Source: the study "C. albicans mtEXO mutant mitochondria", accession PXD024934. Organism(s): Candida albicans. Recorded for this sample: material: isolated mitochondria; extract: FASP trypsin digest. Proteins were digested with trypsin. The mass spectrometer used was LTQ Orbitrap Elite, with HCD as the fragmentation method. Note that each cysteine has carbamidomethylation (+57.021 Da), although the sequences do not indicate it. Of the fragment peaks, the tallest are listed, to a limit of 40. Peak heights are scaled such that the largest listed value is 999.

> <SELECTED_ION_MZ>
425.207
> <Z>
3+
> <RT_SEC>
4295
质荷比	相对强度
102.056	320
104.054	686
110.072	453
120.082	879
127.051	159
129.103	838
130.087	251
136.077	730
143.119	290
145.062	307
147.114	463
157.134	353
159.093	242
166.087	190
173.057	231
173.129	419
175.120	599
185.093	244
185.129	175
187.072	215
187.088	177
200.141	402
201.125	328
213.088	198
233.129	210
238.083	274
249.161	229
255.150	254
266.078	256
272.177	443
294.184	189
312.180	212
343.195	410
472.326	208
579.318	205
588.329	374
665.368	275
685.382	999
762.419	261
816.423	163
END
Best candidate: N[+0.9840]GEGVMPYLHR 0.95
PTMs: deamidation on N1 | Molecular formula: C55H84N16O17S | Calculated mass: 1272.5921 Da | Explained intensity: 39% | Taxon: Candida albicans | Observed mass: 1272.599 Da
Assignments: y1 (175.12); y2 (312.18); y4 (588.33); y5 (685.38); y5 2+ (343.20); y6 (816.42); b2 (173.06); a2 (145.06); imm E (102.06); imm M (104.05); imm H (110.07); imm Y (136.08)